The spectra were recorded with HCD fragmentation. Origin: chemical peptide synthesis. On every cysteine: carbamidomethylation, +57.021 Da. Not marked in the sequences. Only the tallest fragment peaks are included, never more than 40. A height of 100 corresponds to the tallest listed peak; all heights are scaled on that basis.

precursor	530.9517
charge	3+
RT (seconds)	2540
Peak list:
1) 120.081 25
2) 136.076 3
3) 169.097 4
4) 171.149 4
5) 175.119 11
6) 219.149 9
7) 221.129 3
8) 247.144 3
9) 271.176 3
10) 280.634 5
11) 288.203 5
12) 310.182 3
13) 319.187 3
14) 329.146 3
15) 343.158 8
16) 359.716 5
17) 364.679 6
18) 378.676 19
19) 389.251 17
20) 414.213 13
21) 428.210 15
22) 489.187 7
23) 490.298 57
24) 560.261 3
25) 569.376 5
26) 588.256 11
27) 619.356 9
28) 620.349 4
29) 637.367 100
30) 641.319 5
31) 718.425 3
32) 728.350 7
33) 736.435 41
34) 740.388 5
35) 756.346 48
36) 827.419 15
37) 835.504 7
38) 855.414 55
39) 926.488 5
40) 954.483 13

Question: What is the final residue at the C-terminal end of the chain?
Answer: The residue is arginine (R).

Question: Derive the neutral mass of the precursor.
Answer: Result 1589.833 Da; calc: (m/z − 1.00728) × 3.

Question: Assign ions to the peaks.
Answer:
y_1 175.119
y_2 288.203
y_3 389.251
y_4 490.298
y_5 637.367
y_5++ 319.187
y_6 736.435
y_7 835.504
b_4 489.187
b_5 588.256
b_6++ 343.158
b_7 756.346
b_7++ 378.676
b_8 855.414
b_8++ 428.210
b_9 954.483
y_2-NH3 271.176
y_5-H2O 619.356
y_5-H2O++ 310.182
y_6-H2O 718.425
y_6-H2O++ 359.716
a_5 560.261
a_7 728.350
a_8 827.419
a_9 926.488
internal-PA 169.097
internal-VF-CO 219.149
internal-VF 247.144
imm(F) 120.081

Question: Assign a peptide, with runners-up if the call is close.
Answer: DGCRVPAVVFTTLR
Probability: 99%

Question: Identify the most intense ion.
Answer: mz=637.367; ion=y_5; description=the last 5 residues (FTTLR), charge 1+

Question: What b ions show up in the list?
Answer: b4, b5, b6, b7, b8 and b9.